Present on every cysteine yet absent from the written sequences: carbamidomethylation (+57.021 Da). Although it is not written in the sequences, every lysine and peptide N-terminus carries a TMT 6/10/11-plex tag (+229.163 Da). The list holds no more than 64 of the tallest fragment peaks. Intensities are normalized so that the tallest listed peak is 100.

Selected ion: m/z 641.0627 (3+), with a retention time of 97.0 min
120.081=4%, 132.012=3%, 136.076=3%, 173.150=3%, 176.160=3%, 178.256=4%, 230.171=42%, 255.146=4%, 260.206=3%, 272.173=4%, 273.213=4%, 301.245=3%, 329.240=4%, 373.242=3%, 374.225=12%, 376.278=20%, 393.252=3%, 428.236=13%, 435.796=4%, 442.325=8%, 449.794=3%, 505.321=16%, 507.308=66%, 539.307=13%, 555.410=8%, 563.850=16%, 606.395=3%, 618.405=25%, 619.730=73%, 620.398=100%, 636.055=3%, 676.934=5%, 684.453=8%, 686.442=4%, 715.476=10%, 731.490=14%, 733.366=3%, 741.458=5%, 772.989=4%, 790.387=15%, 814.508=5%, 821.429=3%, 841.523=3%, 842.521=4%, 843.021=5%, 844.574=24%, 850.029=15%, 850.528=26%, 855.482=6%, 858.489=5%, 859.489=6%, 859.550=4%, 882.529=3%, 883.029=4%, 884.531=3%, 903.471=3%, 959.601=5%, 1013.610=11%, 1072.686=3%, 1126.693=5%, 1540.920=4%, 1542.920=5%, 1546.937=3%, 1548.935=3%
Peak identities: {"376.28": "y1", "505.32": "y2", "618.41": "y3", "731.49": "y4", "844.57": "y5", "959.60": "y6", "1072.69": "y7", "715.48": "y8 2+", "772.99": "y9 2+", "539.31": "b5 2+", "428.24": "b2-CH4SO", "1013.61": "b5-CH4SO", "1126.69": "b6-CH4SO", "619.73": "parent-CH4SO 3+", "230.17": "whole tag"}
Likeliest peptide: M(ox)DKLDIILEK
Probability correct: 0.99
Modified residues: oxidation on M1
Chemical formula: C78[13C]12H156N15[15N]3O24S
Calculated monoisotopic mass: 1920.1574 Da
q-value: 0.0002
Source protein: Uncharacterized protein (Dhaf_2216, B8FSN8)
Position in protein: 1-10
Observed mass: 1920.166 Da
Order not shown by the fragments: none

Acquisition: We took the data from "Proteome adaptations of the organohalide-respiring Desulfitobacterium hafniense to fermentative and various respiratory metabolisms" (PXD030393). Derived from Desulfitobacterium hafniense DCB-2. The sample: strain: DCB-2; material: cells; extract: OFF-Gel peptide fraction; fraction: 02. Proteins were proteolysed with trypsin. Recorded with HCD fragmentation (instrument: Orbitrap Fusion Lumos).